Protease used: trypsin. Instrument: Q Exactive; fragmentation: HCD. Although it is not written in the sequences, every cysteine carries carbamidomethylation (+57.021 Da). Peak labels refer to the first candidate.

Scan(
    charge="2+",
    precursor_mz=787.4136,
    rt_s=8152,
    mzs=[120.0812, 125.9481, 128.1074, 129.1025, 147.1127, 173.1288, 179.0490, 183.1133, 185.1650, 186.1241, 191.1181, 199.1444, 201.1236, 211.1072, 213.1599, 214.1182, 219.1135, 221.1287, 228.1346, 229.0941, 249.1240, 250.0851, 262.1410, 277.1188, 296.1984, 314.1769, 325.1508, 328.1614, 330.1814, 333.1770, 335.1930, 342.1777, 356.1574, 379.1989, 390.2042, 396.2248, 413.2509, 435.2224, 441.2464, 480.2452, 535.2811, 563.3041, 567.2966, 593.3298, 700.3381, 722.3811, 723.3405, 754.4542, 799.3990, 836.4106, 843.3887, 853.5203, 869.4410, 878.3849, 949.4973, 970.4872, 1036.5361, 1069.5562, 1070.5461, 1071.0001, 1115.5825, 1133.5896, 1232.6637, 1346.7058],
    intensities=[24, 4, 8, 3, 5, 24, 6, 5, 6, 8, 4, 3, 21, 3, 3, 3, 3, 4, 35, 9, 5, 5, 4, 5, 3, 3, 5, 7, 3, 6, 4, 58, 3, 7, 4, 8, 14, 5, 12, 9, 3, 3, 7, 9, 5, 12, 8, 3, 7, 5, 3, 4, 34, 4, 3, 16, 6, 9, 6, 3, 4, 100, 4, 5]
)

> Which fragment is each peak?
y1-H2O = 129.10; y1 = 147.11; internal SL-CO = 173.13; internal SL-H2O = 183.11; internal NV-CO = 186.12; internal SL = 201.12; b2-NH3 = 211.11; internal NV = 214.12; b2 = 228.13; internal NN = 229.09; b3-NH3 = 325.15; internal NNV = 328.16; y3 = 335.19; b3 = 342.18; a4 = 413.25; b4 = 441.25; y5 = 563.30; y10++ = 567.30; internal PSLLCE = 700.34; y6 = 723.34; y7 = 836.41; y8 = 949.50; y9 = 1036.54; y10-H2O = 1115.58; y10 = 1133.59; y11 = 1232.66; y12 = 1346.71

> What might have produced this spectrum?
INNVPSLLCEVSTK (firm)

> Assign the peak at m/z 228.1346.
m/z 228.1346 is assigned as b2, that is, the first 2 residues (IN), charge 1+.

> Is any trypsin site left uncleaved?
It has none.